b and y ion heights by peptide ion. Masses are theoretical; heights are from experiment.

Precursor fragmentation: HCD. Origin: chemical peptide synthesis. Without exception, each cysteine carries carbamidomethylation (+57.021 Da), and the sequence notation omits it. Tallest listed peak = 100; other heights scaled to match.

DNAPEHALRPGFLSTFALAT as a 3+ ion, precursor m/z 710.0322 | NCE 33
-----
• 120.066 | 21 "y1"
• 191.103 | 18 "y2"
• 230.077 | 17 "b2"
• 301.114 | 7 "b3"
• 304.187 | 1 "y3"
• 502.749 | 1 "b9^2"
• 653.320 | 4 "b12^2"
• 664.269 | 4 "b6"
• 709.862 | 10 "b13^2"
• 710.372 | 6 "y7"
• 735.306 | 3 "b7"
• 753.378 | 10 "b14^2"
• 803.902 | 39 "b15^2"
• 848.390 | 3 "b8"
• 877.436 | 51 "b16^2"
• 912.955 | 100 "b17^2"
• 969.497 | 13 "b18^2"
• 1004.491 | 6 "b9"
• 1005.016 | 2 "b19^2"
-----

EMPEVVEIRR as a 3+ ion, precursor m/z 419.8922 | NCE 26
-----
• 175.119 | 4 "y1"
• 222.656 | 9 "y3^2"
• 261.090 | 2 "b2"
• 336.711 | 3 "y5^2"
• 386.245 | 15 "y6^2"
• 444.304 | 1 "y3"
• 450.767 | 19 "y7^2"
• 499.293 | 100 "y8^2"
• 672.415 | 1 "y5"
-----

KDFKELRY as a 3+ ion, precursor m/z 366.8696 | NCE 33
-----
• 182.081 | 5 "y1"
• 244.129 | 8 "b2"
• 338.182 | 23 "y2"
• 354.706 | 19 "y5^2"
• 391.198 | 10 "b3"
• 428.240 | 15 "y6^2"
• 451.266 | 81 "y3"
• 485.753 | 8 "y7^2"
• 580.309 | 100 "y4"
• 708.404 | 36 "y5"
-----